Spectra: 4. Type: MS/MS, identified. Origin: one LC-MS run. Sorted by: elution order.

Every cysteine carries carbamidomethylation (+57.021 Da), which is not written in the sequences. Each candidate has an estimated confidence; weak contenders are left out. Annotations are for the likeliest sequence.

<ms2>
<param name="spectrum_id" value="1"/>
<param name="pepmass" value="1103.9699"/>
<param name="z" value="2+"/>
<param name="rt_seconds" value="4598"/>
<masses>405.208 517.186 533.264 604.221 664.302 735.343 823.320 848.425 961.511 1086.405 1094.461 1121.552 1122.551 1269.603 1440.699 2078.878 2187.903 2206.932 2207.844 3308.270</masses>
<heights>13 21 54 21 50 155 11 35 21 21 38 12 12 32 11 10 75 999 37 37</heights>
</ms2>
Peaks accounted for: {"y3": 405.21, "y4": 533.26, "y18": 2078.88, "b6": 517.19, "b7": 604.22, "precursor": 2206.93}
Putative IDs:
1. GADSDASM[+15.9949]TAFCLIAM[+15.9949]QETR (0.90)
Modifications: oxidation on M8 and oxidation on M16; From protein: Complement C3-like (LOC116042833, A0A8C9WYS2); Neutral mass: 2205.925 Da

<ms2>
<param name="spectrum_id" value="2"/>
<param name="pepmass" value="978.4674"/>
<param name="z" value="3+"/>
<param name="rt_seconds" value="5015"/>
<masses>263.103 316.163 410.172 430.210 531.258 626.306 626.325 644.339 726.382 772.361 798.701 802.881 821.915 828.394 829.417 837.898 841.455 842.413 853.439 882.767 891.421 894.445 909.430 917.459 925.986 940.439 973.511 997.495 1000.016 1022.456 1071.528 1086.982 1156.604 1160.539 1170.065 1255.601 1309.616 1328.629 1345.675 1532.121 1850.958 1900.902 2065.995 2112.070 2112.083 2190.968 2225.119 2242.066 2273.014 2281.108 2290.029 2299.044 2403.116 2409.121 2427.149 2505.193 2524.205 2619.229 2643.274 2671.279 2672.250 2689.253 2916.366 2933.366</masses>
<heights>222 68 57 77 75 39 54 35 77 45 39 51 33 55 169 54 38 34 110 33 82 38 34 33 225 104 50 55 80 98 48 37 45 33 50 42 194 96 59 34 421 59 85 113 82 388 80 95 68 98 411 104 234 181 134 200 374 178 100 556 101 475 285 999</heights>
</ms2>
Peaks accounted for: {"y2": 263.10, "y3": 410.17, "y8": 917.46, "y17++": 1022.46, "y18": 2190.97, "y19": 2290.03, "y20": 2403.12, "y22++": 1309.62, "y23": 2689.25, "b3": 316.16, "b4": 430.21, "b5": 531.26, "b6": 644.34, "b22": 2524.21, "b23": 2671.28, "y18-H2O++": 1086.98, "y19-NH3": 2273.01, "y23-NH3": 2672.25, "b6-H2O": 626.33, "b7-NH3": 726.38, "a23": 2643.27, "precursor": 2933.37}
Putative IDs:
1. LMANTLVFDNFNHHNTFSGHLLFPM[+15.9949] (0.85)
Modifications: oxidation on M25; From protein: Complement C1q tumor necrosis factor-related protein 3-like (LOC116036426, A0A8C9XI89); Neutral mass: 2932.380 Da

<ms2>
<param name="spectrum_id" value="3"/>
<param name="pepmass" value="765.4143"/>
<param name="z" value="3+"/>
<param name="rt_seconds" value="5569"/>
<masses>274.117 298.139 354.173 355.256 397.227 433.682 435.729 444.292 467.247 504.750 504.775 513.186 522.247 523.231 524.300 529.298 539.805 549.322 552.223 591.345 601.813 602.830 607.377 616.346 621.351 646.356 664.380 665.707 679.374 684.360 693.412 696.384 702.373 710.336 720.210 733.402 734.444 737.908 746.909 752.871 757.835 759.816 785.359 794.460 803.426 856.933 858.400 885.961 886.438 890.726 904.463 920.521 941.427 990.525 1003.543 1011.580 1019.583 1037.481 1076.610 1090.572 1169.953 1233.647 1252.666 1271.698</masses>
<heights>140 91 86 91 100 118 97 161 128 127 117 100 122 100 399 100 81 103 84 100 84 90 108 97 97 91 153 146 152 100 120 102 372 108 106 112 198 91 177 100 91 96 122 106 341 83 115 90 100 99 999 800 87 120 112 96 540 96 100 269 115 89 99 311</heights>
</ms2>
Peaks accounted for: {"y4": 444.29, "y6": 702.37, "y7": 803.43, "y8": 904.46, "y9": 1003.54, "y10": 1090.57, "y16++": 885.96, "b5": 524.30, "b6": 621.35, "b7": 734.44, "b8": 920.52, "b9": 1019.58, "b10": 1076.61, "y6-H2O": 684.36}
Putative IDs:
1. VPVLDPLWVGQSVTTEEGLVR (0.99)
Modifications: none; From protein: Biotinidase (LOC116066871, A0A8C9ZR97); Neutral mass: 2293.221 Da

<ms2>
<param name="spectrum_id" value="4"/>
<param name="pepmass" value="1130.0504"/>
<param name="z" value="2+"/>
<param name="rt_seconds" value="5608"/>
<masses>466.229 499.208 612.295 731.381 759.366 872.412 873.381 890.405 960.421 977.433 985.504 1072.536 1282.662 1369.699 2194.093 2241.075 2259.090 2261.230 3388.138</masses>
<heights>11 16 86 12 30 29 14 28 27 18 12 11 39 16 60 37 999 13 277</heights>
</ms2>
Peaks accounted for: {"y4": 466.23, "y8": 872.41, "y9": 985.50, "y10": 1072.54, "y12": 1282.66, "y13": 1369.70, "b5": 499.21, "b6": 612.30, "b7": 759.37, "b8": 890.41, "b9": 977.43, "b8-NH3": 873.38, "b9-NH3": 960.42, "precursor": 2259.09}
Putative IDs:
1. TPDANIFMSPISISTAFAM[+15.9949]TK (0.85)
Modifications: oxidation on M19; From protein: Antithrombin-III (serpinc1, A0A8D0D527); Neutral mass: 2258.086 Da

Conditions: Proteins were cut into peptides with trypsin. The instrument used was timsTOF Pro.